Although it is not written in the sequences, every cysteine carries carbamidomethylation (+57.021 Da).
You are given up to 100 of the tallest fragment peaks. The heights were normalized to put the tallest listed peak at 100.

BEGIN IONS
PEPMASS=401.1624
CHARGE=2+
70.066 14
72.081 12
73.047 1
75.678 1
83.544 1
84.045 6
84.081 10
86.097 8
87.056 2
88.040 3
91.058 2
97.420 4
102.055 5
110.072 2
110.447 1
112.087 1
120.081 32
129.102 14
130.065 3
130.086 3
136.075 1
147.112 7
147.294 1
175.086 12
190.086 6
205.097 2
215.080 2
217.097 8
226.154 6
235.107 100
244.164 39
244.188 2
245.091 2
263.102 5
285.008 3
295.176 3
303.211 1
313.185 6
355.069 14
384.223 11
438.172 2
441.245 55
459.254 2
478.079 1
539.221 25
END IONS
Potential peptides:
1) DFGAS(+79.97)PK (0.99)
Modified residues: phosphorylation on S5 | Chemical formula: C32H49N8O14P | Precursor neutral mass: 800.310 Da
Assignments:
70.066 → P immonium
84.081 → K-NH3 immonium
88.040 → a(1)
120.081 → F immonium
129.102 → y(1)-H2O
130.086 → y(1)-NH3
147.112 → y(1)
205.097 → FG internal
226.154 → y(2)-H2O
235.107 → a(2)
244.164 → y(2)
245.091 → b(2)-H2O
263.102 → b(2)
313.185 → y(3)-H3PO4
384.223 → y(4)-H3PO4
441.245 → y(5)-H3PO4
539.221 → y(5)

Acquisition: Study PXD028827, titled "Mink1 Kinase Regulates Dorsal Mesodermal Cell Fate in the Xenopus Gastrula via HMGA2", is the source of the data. organism=Xenopus tropicalis. Recorded for this sample: material: whole embryo lysate, soluble fraction; genotype: mink1 crispant; treatment: Cas9 with mink1 sgRNA injection; time: stage 11.5. The instrument was LTQ Orbitrap Elite.